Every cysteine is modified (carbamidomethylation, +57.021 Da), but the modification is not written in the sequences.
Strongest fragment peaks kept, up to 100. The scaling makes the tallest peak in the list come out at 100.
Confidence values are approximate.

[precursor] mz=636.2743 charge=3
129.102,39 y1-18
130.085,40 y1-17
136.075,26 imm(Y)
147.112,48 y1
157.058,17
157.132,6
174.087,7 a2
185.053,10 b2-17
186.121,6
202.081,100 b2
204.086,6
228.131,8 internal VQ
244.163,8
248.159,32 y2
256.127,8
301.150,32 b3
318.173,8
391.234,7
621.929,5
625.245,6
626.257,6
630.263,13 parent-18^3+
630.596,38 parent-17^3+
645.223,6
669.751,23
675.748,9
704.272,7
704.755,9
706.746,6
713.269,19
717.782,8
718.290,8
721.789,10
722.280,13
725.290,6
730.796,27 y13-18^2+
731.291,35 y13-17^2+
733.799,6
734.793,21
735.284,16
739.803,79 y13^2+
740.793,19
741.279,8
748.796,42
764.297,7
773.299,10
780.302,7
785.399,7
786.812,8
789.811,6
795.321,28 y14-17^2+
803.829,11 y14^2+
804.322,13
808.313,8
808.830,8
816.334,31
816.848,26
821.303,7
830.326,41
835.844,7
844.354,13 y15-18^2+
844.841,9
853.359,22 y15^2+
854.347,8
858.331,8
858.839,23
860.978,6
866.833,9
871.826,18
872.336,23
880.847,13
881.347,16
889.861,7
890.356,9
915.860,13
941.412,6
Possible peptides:
  SNVQPSTSQQQDSAYTK with a calcium ion in place of two protons (+37.947 Da) (unlocalised) (prob. 40%)
  something else (prob. 60%)

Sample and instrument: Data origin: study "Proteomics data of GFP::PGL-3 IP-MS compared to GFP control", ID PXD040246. The specimen is from Caenorhabditis elegans. Conditions of this sample: material: embryos; treatment: heat stress (26 °C); extract: GFP-Trap immunoprecipitation. Digestion was done with trypsin. Instrument used: Orbitrap Exploris 480. Fragmentation used: HCD.